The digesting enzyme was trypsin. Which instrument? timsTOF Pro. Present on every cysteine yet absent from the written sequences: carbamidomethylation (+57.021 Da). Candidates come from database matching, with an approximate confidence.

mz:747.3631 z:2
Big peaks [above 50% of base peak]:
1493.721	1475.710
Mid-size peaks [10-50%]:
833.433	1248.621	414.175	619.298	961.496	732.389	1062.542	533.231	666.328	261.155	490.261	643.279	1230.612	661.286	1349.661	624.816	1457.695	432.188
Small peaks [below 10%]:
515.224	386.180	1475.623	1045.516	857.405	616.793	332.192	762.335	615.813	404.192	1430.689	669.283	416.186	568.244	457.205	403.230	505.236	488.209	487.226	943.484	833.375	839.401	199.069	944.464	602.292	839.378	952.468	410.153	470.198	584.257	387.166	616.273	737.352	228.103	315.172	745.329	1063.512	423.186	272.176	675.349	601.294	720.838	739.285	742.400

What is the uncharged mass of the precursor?
1492.712 Da; that is (m/z − 1.00728) times 2.

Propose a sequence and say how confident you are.
SGTWTQTLESAANK 99%

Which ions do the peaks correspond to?
  261.16 y2
  332.19 y3
  403.23 y4
  404.19 a4
  414.18 b4-H2O
  432.19 b4
  490.26 y5
  515.22 b5-H2O
  533.23 b5
  601.29 y6-H2O
  615.81 y11-H2O²⁺
  619.30 y6
  624.82 y11²⁺
  643.28 b6-H2O
  661.29 b6
  666.33 y12-H2O²⁺
  732.39 y7
  762.34 b7
  833.43 y8
  857.41 b8-H2O
  943.48 y9-H2O
  944.46 y9-NH3
  961.50 y9
  1045.52 y10-NH3
  1062.54 y10
  1230.61 y11-H2O
  1248.62 y11
  1349.66 y12
  1493.72 p

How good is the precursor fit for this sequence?
m/z calculated: 747.3652. Resulting error: -2.8 ppm.

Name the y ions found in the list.
y2, y3, y4, y5, y6, y7, y8, y9, y10, y11 and y12.